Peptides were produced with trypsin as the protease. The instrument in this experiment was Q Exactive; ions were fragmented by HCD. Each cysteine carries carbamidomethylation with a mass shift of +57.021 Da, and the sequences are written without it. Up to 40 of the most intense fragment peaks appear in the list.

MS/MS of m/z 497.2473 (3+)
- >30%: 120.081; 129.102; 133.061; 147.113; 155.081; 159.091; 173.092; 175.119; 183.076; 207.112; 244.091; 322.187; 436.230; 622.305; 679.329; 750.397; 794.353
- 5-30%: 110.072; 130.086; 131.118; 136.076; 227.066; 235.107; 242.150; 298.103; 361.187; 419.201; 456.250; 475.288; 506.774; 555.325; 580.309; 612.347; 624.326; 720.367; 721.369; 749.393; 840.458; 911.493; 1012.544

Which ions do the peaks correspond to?
147.113 -> y1; 475.288 -> y5; 612.347 -> y6; 840.458 -> y8; 911.493 -> y9; 456.250 -> y9 2+; 1012.544 -> y10; 506.774 -> y10 2+; 580.309 -> y11 2+; 244.091 -> b2; 129.102 -> y1-H2O; 130.086 -> y1-NH3; 227.066 -> b2-NH3; 242.150 -> internal AAV; 110.072 -> Imm-H; 120.081 -> Imm-F

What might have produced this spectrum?
DQSFTADLHSAAVK [99%]

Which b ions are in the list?
b2.

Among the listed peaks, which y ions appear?
y1, y5, y6, y8, y9, y10 and y11.

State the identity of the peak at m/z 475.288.
m/z 475.288 is labelled y5, which refers to the last 5 residues (SAAVK), charge 1+.

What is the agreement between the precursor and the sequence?
-0.5 ppm, based on a calculated m/z of 497.2476.